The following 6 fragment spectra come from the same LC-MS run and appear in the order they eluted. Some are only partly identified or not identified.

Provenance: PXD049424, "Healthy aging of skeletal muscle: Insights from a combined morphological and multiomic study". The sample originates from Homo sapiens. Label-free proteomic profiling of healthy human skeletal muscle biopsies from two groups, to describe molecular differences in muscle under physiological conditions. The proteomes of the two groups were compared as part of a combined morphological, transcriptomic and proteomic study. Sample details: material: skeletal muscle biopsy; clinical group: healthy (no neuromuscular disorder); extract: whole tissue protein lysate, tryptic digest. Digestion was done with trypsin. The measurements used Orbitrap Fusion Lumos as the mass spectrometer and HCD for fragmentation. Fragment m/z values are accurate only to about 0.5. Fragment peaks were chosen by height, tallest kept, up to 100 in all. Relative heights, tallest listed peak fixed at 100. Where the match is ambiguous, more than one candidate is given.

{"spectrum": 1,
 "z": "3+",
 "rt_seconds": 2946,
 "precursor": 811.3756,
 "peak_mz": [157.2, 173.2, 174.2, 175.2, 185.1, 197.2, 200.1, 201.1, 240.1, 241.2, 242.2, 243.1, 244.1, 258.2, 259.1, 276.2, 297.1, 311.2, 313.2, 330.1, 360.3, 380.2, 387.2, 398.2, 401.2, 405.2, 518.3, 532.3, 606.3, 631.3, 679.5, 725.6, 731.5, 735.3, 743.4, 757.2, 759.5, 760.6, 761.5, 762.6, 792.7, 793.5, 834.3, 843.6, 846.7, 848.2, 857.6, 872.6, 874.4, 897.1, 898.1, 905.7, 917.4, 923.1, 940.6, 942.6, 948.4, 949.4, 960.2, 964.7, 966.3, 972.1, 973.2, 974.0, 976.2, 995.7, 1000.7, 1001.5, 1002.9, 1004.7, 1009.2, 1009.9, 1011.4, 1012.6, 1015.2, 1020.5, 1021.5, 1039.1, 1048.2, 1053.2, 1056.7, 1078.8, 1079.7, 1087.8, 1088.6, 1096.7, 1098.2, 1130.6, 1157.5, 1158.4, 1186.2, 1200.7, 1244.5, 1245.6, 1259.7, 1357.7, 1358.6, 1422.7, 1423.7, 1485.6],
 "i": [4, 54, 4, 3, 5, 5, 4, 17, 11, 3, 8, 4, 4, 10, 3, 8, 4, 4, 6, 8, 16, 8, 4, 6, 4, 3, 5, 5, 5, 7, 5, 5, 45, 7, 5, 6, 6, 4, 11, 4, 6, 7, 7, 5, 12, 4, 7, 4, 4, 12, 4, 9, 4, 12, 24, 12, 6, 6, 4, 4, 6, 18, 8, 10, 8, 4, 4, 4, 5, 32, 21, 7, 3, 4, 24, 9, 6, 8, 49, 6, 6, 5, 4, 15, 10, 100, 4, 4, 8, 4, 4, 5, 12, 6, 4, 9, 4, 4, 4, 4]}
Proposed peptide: not identified

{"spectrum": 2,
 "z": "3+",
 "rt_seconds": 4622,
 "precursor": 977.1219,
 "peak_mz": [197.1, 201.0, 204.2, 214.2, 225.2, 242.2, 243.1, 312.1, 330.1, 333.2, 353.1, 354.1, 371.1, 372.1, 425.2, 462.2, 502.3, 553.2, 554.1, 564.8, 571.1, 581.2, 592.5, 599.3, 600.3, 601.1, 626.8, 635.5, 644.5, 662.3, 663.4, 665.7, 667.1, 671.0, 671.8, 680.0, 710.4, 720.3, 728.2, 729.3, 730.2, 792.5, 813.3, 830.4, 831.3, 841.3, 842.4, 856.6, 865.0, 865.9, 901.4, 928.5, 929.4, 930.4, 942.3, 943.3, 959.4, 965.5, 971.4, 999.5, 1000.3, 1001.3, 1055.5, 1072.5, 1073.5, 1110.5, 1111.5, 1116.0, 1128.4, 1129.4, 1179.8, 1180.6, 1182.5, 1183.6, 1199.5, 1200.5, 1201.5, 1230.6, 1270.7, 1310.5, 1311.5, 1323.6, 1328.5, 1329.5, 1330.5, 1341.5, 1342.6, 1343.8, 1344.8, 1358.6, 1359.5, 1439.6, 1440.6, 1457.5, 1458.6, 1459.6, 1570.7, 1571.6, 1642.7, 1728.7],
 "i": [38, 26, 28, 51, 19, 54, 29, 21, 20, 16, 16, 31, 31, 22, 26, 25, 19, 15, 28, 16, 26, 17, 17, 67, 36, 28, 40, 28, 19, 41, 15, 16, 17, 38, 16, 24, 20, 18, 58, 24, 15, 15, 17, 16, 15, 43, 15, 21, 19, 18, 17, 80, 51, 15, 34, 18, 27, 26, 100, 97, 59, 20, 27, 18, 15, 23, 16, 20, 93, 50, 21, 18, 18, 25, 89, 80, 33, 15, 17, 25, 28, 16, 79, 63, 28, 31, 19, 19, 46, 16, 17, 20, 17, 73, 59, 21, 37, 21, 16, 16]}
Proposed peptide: QLEAEKMELQ[Deamidated]SALEEAEASLEHEEGK
Confidence: fairly high, 95%
Chemical formula: C122H197N31O50S | Theoretical neutral mass: 2928.3546 Da
Ions assigned: 204.2 -> y2 | 214.2 -> a2 | 242.2 -> b2 | 333.2 -> y3 | 353.1 -> b3-H2O | 354.1 -> b3-NH3 | 371.1 -> b3 | 425.2 -> b4-NH3 | 462.2 -> y4 | 553.2 -> b5-H2O | 564.8 -> y10++ | 571.1 -> b5 | 599.3 -> y5 | 728.2 -> y6 | 792.5 -> b14-H2O++ | 813.3 -> b7-NH3 | 830.4 -> b7 | 841.3 -> y7 | 842.4 -> y7 isotope | 865.0 -> y16++ | 901.4 -> b16++ | 928.5 -> y8 | 942.3 -> b8-NH3 | 943.3 -> b8-NH3 isotope | 959.4 -> b8 | 971.4 -> prec-H2O+++ | 999.5 -> y9 | 1000.3 -> y9 isotope | 1055.5 -> b9-NH3 | 1072.5 -> b9 | 1073.5 -> b9 isotope | 1110.5 -> y10-H2O | 1116.0 -> y20++ | 1128.4 -> y10 | 1129.4 -> y10 isotope | 1182.5 -> y11-NH3 | 1183.6 -> b10-H2O | 1199.5 -> y11 | 1200.5 -> y11 isotope | 1310.5 -> y12-H2O | 1311.5 -> y12-NH3 | 1328.5 -> y12 | 1329.5 -> y12 isotope | 1341.5 -> b12-H2O | 1344.8 -> y24++ | 1359.5 -> b12 | 1439.6 -> y13-H2O | 1440.6 -> y13-H2O isotope | 1457.5 -> y13 | 1458.6 -> y13 isotope | 1570.7 -> y14 | 1571.6 -> y14 isotope | 1728.7 -> y16

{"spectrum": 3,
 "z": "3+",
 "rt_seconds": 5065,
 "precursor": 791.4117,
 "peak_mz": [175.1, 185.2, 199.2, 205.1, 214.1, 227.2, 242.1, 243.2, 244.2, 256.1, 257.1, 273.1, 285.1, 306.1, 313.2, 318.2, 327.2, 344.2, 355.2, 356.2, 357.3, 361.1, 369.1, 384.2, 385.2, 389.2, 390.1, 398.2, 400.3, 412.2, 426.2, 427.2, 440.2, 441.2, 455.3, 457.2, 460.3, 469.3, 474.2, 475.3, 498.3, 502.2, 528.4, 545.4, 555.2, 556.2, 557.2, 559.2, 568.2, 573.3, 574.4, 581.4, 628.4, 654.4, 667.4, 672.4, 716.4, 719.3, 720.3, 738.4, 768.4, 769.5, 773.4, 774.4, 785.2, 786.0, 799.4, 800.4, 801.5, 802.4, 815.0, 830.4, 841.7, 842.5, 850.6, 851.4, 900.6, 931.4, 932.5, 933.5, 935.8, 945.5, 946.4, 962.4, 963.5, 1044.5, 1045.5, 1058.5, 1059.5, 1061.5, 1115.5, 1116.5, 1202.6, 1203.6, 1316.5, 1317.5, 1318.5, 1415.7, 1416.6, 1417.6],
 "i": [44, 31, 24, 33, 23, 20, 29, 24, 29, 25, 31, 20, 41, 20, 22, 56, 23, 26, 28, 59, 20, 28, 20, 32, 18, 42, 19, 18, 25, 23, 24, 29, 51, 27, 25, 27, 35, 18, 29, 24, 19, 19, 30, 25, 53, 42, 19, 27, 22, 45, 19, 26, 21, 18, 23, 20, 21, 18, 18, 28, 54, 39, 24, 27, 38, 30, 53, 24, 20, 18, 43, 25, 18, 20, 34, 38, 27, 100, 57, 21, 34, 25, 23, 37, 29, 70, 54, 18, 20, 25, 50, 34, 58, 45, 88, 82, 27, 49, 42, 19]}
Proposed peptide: FGLALAVAGGVVNSALYN[Deamidated]VDAGHR
Confidence: low, 50%
Runners-up: FGLALAVAGGVVN[Deamidated]SALYNVDAGHR - very low, 20%; FGLALAVAGGVVNSALYNVDAGHR selected as M+1 - very low, 10%
Ions assigned, assuming the first: 175.1 -> y1 | 185.2 -> y3++ | 205.1 -> b2 | 318.2 -> b3 | 369.1 -> y3 | 389.2 -> b4 | 440.2 -> y4 | 502.2 -> b5 | 528.4 -> b12++ | 555.2 -> y5 | 573.3 -> b6 | 574.4 -> b6 isotope | 654.4 -> y6 | 672.4 -> b7 | 851.4 -> y17++ | 900.6 -> y18++ or b19-H2O++ | 935.8 -> y19++ | 1045.5 -> y9 | 1116.5 -> y10 | 1203.6 -> y11

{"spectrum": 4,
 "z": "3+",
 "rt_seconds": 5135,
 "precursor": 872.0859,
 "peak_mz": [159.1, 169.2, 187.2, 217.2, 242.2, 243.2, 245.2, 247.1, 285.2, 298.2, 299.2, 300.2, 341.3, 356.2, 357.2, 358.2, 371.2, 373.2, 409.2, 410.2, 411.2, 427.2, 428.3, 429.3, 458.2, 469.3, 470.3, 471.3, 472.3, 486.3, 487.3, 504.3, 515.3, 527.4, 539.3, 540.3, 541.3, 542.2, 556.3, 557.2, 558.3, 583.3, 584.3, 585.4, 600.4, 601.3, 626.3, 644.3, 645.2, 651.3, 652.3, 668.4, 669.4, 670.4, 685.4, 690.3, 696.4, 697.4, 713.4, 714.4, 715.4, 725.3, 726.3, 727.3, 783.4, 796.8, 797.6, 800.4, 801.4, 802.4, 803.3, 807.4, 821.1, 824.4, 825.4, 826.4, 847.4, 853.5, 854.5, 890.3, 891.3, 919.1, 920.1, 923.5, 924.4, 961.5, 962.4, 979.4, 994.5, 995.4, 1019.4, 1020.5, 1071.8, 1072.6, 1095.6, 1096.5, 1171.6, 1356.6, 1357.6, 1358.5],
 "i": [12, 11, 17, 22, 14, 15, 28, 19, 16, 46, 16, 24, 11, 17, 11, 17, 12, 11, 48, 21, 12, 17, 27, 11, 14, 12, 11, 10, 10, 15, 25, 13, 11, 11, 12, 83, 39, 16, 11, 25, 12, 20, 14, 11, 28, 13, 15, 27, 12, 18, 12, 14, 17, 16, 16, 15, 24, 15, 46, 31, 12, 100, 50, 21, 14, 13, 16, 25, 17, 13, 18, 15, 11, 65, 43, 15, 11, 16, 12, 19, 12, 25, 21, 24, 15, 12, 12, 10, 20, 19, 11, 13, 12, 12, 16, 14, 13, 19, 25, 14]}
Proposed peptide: LMLQNISPSDAGEYTAVVGQLEC[Trioxidation]K
Confidence: fairly high, 85%
Chemical formula: C110H180N28O41S2 | Theoretical neutral mass: 2613.2302 Da
Ions assigned: 245.2 -> b2 | 298.2 -> y2 | 358.2 -> b3 | 409.2 -> y3-H2O | 427.2 -> y3 | 469.3 -> b4-NH3 | 486.3 -> b4 | 540.3 -> y4 | 541.3 -> y4 isotope | 583.3 -> b5-NH3 | 600.4 -> b5 | 601.3 -> b5 isotope | 651.3 -> y5-NH3 | 668.4 -> y5 | 685.4 -> a6 or y12-H2O++ | 696.4 -> b6-NH3 | 713.4 -> b6 | 725.3 -> y6 | 726.3 -> y6 isotope | 783.4 -> b7-NH3 | 800.4 -> b7 | 801.4 -> b7 isotope | 824.4 -> y7 | 825.4 -> y7 isotope | 923.5 -> y8 | 924.4 -> y8 isotope | 994.5 -> y9 | 1095.6 -> y10 | 1356.6 -> b13

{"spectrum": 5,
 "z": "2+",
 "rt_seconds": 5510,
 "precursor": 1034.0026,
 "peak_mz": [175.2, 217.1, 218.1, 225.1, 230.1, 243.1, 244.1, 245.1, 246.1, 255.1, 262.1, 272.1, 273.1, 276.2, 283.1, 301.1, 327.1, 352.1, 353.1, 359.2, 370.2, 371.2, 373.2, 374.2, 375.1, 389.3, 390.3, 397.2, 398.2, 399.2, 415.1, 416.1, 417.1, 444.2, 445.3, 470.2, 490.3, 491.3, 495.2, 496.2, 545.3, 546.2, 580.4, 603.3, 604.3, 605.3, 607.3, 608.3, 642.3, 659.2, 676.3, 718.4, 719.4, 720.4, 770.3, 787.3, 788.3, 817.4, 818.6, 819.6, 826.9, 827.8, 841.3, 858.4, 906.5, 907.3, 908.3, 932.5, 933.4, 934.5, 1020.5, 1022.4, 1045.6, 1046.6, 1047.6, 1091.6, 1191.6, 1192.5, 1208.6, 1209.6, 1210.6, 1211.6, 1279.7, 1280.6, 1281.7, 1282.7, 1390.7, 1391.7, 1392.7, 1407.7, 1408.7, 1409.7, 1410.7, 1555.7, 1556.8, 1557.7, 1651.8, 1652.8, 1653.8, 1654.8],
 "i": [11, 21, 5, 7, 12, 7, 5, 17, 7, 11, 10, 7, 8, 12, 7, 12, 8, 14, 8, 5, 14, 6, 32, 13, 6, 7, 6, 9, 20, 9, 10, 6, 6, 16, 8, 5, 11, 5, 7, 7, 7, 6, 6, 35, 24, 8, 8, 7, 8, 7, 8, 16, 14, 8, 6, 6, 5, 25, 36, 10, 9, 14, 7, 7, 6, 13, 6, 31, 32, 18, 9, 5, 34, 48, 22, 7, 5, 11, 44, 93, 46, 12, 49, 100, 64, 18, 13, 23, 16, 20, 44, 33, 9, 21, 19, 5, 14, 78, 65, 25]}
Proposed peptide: GDGANPFQ[Deamidated]AYLDVDLTLTR
Confidence: very low, 25%
Ions assigned: 175.2 -> y1 | 230.1 -> b3 | 273.1 -> a4 | 276.2 -> y2 | 283.1 -> b4-H2O | 301.1 -> b4 | 389.3 -> y3 | 397.2 -> b5-H2O | 398.2 -> b5-NH3 | 415.1 -> b5 | 490.3 -> y4 | 495.2 -> b6-NH3 | 603.3 -> y5 | 642.3 -> b7-NH3 | 659.2 -> b7 | 718.4 -> y6 | 770.3 -> b8-H2O | 788.3 -> b8 | 817.4 -> y7 | 826.9 -> y14++ | 841.3 -> b9-H2O | 932.5 -> y8 | 1022.4 -> b10 | 1045.6 -> y9 | 1191.6 -> y10-NH3 | 1208.6 -> y10 | 1279.7 -> y11 | 1390.7 -> y12-H2O | 1391.7 -> y12-NH3 | 1392.7 -> y12-NH3 isotope | 1408.7 -> y12 | 1409.7 -> y12 isotope | 1555.7 -> y13 | 1556.8 -> y13 isotope | 1652.8 -> y14 | 1653.8 -> y14 isotope

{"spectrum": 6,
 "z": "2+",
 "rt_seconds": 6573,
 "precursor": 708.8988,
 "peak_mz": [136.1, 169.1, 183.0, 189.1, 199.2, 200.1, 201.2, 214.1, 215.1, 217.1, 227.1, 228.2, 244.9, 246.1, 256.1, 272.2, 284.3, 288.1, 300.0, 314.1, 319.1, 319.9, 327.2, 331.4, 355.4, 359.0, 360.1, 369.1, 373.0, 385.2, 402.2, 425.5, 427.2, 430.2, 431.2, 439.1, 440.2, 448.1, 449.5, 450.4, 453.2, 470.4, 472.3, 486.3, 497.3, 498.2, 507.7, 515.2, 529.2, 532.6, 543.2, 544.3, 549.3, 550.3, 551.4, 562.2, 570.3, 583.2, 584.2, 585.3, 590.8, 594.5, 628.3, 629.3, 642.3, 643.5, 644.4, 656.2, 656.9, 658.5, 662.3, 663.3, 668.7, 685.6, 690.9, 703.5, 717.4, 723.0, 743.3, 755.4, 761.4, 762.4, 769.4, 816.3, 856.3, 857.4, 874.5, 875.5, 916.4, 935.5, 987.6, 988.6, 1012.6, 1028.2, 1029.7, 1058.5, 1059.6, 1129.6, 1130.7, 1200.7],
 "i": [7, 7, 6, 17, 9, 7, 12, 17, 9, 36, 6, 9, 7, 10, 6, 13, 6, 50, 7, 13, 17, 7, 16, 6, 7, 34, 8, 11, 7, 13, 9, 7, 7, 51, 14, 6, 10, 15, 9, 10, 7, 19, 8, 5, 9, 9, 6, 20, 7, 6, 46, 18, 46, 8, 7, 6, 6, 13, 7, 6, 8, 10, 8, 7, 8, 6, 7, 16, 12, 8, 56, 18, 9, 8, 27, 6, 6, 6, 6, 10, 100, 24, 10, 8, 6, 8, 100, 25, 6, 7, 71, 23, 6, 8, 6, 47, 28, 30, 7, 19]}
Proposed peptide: CLAAALIVLTESGR
Confidence: high, 99%
Chemical formula: C61H109N17O19S | Theoretical neutral mass: 1415.7806 Da
Ions assigned: 189.1 -> a2 | 214.1 -> y2-H2O | 217.1 -> b2 | 288.1 -> b3 | 319.1 -> y3 | 359.0 -> b4 | 360.1 -> b4 isotope | 402.2 -> a5 | 430.2 -> b5 | 431.2 -> b5 isotope | 448.1 -> y4 | 515.2 -> a6 | 543.2 -> b6 | 544.3 -> b6 isotope | 549.3 -> y5 | 550.3 -> y5 isotope | 628.3 -> a7 | 656.2 -> b7 | 662.3 -> y6 | 663.3 -> y6 isotope | 743.3 -> y7-H2O | 755.4 -> b8 | 761.4 -> y7 | 762.4 -> y7 isotope | 857.4 -> y8-NH3 | 874.5 -> y8 | 875.5 -> y8 isotope | 987.6 -> y9 | 988.6 -> y9 isotope | 1058.5 -> y10 | 1059.6 -> y10 isotope | 1129.6 -> y11 | 1130.7 -> y11 isotope | 1200.7 -> y12